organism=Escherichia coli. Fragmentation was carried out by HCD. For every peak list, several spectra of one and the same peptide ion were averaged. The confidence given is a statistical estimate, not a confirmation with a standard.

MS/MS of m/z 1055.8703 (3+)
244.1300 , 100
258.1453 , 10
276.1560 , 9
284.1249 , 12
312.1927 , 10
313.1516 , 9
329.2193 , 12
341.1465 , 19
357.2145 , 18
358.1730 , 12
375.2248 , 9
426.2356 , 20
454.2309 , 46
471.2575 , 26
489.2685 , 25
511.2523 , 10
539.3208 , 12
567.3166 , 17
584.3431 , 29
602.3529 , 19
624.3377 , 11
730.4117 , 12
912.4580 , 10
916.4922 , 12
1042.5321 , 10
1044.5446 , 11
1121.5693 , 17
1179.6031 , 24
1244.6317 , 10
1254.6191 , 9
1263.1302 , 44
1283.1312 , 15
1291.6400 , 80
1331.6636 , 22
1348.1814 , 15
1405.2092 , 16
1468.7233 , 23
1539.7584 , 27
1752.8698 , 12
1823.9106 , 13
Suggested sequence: SGVINLGPADSAFLANVAHSAEQWQLNVEK
Estimated confidence: confident, 99%
Elemental formula: C140H217N39O45
Matched intensity: 88%
Peak labels:
244.1300  b3
258.1453  y2-H2O
276.1560  y2
284.1249  int(PAD)
329.2193  a4
341.1465  int(GPAD)
357.2145  b4
375.2248  y3
454.2309  b5-NH3
471.2575  b5
489.2685  y4
567.3166  b6-NH3
584.3431  b6
602.3529  y5
624.3377  b7-NH3
730.4117  y6
912.4580  y16++
916.4922  y7
1042.5321  y18++
1044.5446  y8
1121.5693  y20++
1244.6317  y10
1254.6191  y23-NH3++
1263.1302  y23++
1283.1312  y24-NH3++
1291.6400  y24++
1331.6636  y11
1348.1814  y25++
1405.2092  y26++
1468.7233  y12
1539.7584  y13
1752.8698  y15
1823.9106  y16